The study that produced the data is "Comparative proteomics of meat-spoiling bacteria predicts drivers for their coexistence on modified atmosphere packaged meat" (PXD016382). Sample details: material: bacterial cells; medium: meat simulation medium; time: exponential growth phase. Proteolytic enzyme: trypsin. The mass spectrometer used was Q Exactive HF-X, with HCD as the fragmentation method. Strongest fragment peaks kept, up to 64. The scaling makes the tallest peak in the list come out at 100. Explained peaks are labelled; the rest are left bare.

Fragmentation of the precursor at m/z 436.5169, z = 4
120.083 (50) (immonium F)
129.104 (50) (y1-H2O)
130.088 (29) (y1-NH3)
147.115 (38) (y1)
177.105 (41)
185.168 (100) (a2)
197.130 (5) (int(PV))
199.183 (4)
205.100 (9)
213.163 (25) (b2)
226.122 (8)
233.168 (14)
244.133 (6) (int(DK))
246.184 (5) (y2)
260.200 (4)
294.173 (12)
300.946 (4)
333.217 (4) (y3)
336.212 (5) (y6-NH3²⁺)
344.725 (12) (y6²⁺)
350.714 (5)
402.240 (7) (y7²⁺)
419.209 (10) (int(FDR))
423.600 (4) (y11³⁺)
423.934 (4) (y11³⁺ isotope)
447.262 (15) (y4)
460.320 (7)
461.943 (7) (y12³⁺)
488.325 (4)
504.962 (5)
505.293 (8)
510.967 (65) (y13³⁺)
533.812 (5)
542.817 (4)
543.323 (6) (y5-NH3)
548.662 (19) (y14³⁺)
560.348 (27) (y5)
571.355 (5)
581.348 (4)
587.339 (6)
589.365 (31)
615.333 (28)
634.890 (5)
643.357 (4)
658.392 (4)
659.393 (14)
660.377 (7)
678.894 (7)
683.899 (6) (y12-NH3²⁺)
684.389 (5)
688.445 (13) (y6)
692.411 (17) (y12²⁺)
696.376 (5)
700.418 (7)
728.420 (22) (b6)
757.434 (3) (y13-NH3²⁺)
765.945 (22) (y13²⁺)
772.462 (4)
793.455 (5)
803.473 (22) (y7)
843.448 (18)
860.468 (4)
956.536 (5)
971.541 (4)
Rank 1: VLFDRPVIDKLNSVK
Chance of being right: 0.99
Chemical formula: C80H135N21O22; Mass error: +16.9 ppm; Share of listed intensity explained: 66%; Cleavages seen: 12 of 14; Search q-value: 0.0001; Precursor neutral mass: 1742.038 Da; Order taken from the database: R5-P6, V7-I8